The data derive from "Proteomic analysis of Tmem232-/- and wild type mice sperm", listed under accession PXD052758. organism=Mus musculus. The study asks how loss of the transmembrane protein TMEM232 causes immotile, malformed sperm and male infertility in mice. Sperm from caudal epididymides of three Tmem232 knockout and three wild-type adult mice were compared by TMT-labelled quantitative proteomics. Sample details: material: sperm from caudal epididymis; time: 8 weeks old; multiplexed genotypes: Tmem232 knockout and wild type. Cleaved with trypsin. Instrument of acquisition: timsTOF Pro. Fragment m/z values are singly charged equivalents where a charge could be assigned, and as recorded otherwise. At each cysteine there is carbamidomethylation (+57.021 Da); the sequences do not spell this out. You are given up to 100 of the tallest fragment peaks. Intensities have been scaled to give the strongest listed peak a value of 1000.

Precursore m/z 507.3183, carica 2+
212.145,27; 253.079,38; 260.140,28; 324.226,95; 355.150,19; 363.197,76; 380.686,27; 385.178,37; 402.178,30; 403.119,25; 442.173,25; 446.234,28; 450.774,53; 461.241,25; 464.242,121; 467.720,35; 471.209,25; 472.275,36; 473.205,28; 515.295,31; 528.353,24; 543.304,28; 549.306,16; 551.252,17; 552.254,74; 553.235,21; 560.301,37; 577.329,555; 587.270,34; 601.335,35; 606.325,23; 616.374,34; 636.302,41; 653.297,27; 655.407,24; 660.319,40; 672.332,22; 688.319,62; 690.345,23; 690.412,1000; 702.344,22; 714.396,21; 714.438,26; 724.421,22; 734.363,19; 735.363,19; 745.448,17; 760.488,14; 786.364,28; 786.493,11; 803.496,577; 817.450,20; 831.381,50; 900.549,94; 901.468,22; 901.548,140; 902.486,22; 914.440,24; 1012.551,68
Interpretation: LPIIITSTR
How sure: 0.99
Mods: none
Monoisotopic mass: 1012.6281 Da
Precursor mass error: -5.9 ppm
Cleavages seen: 6 of 8
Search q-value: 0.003
Species: Mus musculus
Order not fixed by the main ion series: S7-R9
Peaks accounted for: 324.226 b3; 363.197 y3; 446.234 y4-H2O; 450.774 y8^2; 464.242 y4; 560.301 y5-NH3; 577.329 y5; 690.412 y6; 803.496 y7; 900.549 y8